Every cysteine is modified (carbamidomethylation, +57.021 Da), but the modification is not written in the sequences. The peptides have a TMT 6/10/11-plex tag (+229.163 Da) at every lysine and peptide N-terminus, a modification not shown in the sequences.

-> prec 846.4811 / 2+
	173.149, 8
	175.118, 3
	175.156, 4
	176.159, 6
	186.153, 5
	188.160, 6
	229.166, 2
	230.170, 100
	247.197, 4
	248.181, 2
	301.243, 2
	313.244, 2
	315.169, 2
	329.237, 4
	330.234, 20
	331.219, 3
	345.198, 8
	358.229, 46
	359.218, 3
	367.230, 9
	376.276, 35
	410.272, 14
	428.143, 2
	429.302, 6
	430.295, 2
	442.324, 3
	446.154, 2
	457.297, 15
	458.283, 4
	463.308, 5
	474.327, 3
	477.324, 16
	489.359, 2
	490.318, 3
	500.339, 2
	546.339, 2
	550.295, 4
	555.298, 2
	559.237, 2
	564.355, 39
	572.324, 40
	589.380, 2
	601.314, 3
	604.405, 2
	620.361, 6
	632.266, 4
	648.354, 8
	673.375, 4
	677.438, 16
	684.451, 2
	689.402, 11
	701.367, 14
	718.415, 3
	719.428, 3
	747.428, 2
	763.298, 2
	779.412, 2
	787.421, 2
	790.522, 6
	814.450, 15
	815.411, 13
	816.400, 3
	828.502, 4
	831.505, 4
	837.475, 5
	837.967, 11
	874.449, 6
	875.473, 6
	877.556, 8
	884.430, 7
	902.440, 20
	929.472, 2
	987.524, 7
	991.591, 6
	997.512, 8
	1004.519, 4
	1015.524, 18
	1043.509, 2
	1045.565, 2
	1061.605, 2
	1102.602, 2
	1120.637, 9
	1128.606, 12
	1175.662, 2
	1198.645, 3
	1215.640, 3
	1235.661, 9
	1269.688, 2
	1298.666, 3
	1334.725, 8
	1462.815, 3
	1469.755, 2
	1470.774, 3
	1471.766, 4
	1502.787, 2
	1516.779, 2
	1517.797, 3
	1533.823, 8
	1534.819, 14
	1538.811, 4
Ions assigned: 376.276 -> y1 +K | 477.324 -> y2 +T | 564.355 -> y3 +S | 677.438 -> y4 +I | 790.522 -> y5 +L | 877.556 -> y6 +S | 991.591 -> y7 +N | 1120.637 -> y8 +E | 1235.661 -> y9 +D | 1334.725 -> y10 +V | 358.229 -> b1 +Q | 457.297 -> b2 +V | 572.324 -> b3 +D | 701.367 -> b4 +E | 815.411 -> b5 +N | 902.440 -> b6 +S | 1015.524 -> b7 +L | 1128.606 -> b8 +I | 1215.640 -> b9 +S | 546.339 -> y3-H2O | 555.298 -> b3-NH3 | 884.430 -> b6-H2O | 997.512 -> b7-H2O | 1298.666 -> b10-H2O | 330.234 -> a1 | 429.302 -> a2 | 673.375 -> a4 | 874.449 -> a6 | 987.524 -> a7 | 837.475 -> p-H2O++ | 837.967 -> p-NH3++ | 446.154 -> int. DENS | 230.170 -> whole tag
Candidate: QVDENSLISTK (confidence 99%)
Formula: C67[13C]8H128N16[15N]2O25
Precursor mass error: -1.8 ppm
Intensity explained: 66%
Backbone bonds with an ion: 10 of 10
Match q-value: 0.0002
Precursor neutral mass: 1690.948 Da
Residues the ladder does not order: none

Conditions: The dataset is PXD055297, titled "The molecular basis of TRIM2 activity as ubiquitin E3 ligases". The study covers Homo sapiens and Mus musculus. Lysis, reduction/alkylation, SP3 trypsin digestion, TMT isobaric labelling, pooling, offline high pH reversed-phase fractionation; nanoLC C18 with DDA on Orbitrap Fusion Lumos, positive mode. Experimental condition: method: TMT isobaric labelling, high pH reversed-phase fractionation, nanoLC-MS/MS DDA; fraction: fraction 10. The protein sample was treated with trypsin for digestion. Fragmentation was carried out by HCD.